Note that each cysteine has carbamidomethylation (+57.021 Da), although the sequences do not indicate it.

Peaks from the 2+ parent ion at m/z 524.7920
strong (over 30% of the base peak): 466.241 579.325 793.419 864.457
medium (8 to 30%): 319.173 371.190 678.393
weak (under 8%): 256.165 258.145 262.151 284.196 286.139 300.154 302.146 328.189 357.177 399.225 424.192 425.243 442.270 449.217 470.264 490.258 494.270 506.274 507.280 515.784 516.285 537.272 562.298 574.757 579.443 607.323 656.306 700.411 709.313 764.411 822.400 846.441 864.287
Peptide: ALADVLFGSR
Posterior probability: 0.99
Competing matches: none
Mods: none
Precursor mass error: -1.8 ppm
Matched intensity: 89%
Bond coverage: 7 of 9
From protein: ClpA/B family protein (MXAN_4178, Q1D4S0)
Location: 589-598
Taxon: Myxococcus xanthus
Order taken from the database: A1-L2, S9-R10
Fragment assignments:
256.165	b3
262.151	y2
286.139	internal-ADV
300.154	internal-LAD
302.146	y3-NH3
319.173	y3
328.189	internal-DVL
371.190	b4
399.225	internal-LADV
449.217	y4-NH3
466.241	y4
470.264	b5
515.784	precursor-H2O 2+
562.298	y5-NH3
579.325	y5
678.393	y6
793.419	y7
846.441	y8-H2O
864.457	y8

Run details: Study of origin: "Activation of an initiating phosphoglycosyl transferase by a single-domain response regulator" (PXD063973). The sample material stems from Myxococcus xanthus DK 1622. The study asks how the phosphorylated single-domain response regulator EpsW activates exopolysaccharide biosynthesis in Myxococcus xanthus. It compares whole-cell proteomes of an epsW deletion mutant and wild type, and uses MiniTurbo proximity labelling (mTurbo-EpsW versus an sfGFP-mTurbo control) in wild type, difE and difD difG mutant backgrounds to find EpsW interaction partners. Sample details: strain: DK1622 background; material: cells. The peptides come from proteins digested with trypsin. These are HCD spectra acquired on Orbitrap Exploris 480.